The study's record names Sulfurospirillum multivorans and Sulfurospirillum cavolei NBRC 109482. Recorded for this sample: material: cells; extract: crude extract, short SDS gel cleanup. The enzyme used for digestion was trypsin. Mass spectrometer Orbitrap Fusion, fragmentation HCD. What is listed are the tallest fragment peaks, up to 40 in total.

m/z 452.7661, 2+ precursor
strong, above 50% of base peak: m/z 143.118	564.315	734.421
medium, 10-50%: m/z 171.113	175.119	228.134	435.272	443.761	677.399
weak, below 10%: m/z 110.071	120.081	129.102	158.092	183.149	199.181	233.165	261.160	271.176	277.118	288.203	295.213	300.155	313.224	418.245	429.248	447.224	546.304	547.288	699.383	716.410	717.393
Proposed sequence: GLGIEFLR
Match confidence: 0.99
Molecular formula: C42H69N11O11
Precursor mass error: -0.2 ppm
Intensity explained: 96%
Backbone bonds with an ion: 6 of 7
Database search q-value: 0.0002
Source protein: GTPase Obg (obg, A0AA86AJM4)
Position in protein: 225-232
Protein's organism: Sulfurospirillum multivorans
Stretches of unproven order: G1-L2
Matched peaks: [(175.119, "y1"), (288.203, "y2"), (435.272, "y3"), (564.315, "y4"), (677.399, "y5"), (734.421, "y6"), (171.113, "b2"), (228.134, "b3"), (158.092, "y1-NH3"), (271.176, "y2-NH3"), (418.245, "y3-NH3"), (546.304, "y4-H2O"), (547.288, "y4-NH3"), (716.410, "y6-H2O"), (717.393, "y6-NH3"), (143.118, "a2"), (443.761, "p-H2O 2+"), (233.165, "int. FL-CO"), (261.160, "int. FL"), (277.118, "int. EF"), (300.155, "int. GIE"), (447.224, "int. GIEF"), (120.081, "F immonium")]